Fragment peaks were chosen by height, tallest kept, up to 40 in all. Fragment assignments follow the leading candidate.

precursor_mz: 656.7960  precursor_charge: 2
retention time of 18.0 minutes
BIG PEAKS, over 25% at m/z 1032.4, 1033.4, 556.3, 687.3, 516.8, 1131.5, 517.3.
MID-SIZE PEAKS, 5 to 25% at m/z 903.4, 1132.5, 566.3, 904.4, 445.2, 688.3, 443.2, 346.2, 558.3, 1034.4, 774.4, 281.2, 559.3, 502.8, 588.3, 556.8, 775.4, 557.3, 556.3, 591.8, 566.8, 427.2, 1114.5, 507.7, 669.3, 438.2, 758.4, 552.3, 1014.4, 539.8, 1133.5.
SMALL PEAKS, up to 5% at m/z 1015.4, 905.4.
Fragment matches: 281.2 = y2 +VY | 556.3 = y9^2 | 445.2 = b4 | 558.3 = b5 +I | 687.3 = b6 +E | 774.4 = b7 +S | 903.4 = b8 +E | 1032.4 = b9 +E | 516.8 = b9^2 | 1131.5 = b10 +V | 566.3 = b10^2 | 427.2 = b4-H2O | 669.3 = b6-H2O | 1014.4 = b9-H2O | 1114.5 = b10-NH3 | 688.3 = b6 M+1 | 904.4 = b8 M+1 | 1033.4 = b9 M+1 | 1132.5 = b10 M+1
Proposed sequence: DSNKIESEEVY, 99%
Backbone bonds with an ion: 8 of 10 | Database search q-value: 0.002 | Source protein: Interphotoreceptor matrix proteoglycan 1 (IMPG1, Q17R60) | Residues: 326-336 | Organism: Homo sapiens

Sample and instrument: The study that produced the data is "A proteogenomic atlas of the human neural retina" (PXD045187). The origin of the sample is Homo sapiens. Sample conditions: material: neural retina; clinical group: healthy (no visual impairment). Digest: chymotrypsin. For these measurements the instrument was timsTOF Pro 2. Low-resolution MS/MS; allow 0.5 m/z on fragment masses.